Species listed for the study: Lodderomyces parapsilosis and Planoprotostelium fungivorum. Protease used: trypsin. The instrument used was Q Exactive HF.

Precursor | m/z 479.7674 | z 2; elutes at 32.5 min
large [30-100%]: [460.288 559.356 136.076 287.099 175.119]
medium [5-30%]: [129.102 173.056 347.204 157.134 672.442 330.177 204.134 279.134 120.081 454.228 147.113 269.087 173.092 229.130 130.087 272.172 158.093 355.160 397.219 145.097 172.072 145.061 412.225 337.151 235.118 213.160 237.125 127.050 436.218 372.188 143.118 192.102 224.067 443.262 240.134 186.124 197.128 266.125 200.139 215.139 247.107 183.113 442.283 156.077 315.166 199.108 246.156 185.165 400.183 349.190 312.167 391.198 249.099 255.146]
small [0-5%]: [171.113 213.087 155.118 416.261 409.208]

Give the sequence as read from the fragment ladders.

Precursor m/z 479.7674, charge 2+, neutral mass 957.520 Da.

y ladder, starting at 19.018 for water plus a proton, read from the C-terminus:
y1 175.119: +156.101 = R
y2 246.156: +71.037 = A
y3 347.204: +101.048 = T
y4 460.288: +113.084 = L/I
y5 559.356: +99.068 = V
y6 672.442: +113.086 = L/I
What is left from the last y ion to MH+: 286.09 = residues not identified by this step

b ions read from the N-terminal end; the starting point is a proton (1.007):
b2 173.056: +172.049 = possibly D + G
b3 287.099: +114.043 = N
b4 400.183: +113.084 = L/I

Result: [gap 172.049]NLVLTAR, incomplete where a mass is shown. Mass does not tell L from I, so L stands for either.

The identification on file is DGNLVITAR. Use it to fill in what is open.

DG accounts for the 172.049 gap (calc. 172.048).
Its calculated mass is 957.524 Da, and the precursor gives 957.520.

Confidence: secure, 99%
What each peak is: a2 at 145.061, TA-CO internal at 145.097, y1-NH3 at 158.093, GN internal at 172.072, b2 at 173.056, TA internal at 173.092, y1 at 175.119, LV-CO internal at 185.165, IT-H2O internal at 197.128, LV internal at 213.160, IT internal at 215.139, y2-NH3 at 229.130, y2 at 246.156, b3-H2O at 269.087, b3 at 287.099, y3-NH3 at 330.177, y3 at 347.204, a4 at 372.188, b4 at 400.183, y4-NH3 at 443.262, y4 at 460.288, y5 at 559.356, y6 at 672.442